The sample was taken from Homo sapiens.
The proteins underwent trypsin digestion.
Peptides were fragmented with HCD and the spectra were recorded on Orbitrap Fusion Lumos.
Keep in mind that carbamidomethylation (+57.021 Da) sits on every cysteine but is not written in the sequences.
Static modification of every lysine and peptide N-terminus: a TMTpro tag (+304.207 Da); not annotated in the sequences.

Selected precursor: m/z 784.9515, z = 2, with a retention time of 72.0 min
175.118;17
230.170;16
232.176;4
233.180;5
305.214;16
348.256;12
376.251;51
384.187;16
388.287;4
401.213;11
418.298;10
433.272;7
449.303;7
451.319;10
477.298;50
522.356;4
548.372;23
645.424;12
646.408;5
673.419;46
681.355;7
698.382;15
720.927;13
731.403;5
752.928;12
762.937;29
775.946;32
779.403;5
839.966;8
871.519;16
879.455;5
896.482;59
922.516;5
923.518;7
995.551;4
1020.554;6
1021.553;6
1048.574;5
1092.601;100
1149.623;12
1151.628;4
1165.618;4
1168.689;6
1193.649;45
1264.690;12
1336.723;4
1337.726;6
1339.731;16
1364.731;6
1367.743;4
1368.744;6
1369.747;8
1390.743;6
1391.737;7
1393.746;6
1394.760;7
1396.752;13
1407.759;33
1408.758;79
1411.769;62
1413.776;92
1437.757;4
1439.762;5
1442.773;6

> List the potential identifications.
ATPVPTPSLPER (confidence 0.99)

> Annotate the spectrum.
175.12: y1
401.21: y3
698.38: y6
896.48: y8
995.55: y9
1092.60: y10
1193.65: y11
376.25: b1
477.30: b2
673.42: b4
871.52: b6
1168.69: b9
384.19: y3-NH3
681.36: y6-NH3
879.46: y8-NH3
348.26: a1
449.30: a2
645.42: a4
775.95: precursor-H2O²⁺
305.21: whole tag

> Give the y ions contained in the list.
y1, y3, y6, y8, y9, y10 and y11.

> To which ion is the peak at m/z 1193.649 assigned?
m/z 1193.649 is due to y11, that is, the last 11 residues (TPVPTPSLPER), charge 1+.

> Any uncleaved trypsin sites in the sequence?
Missed sites: 0.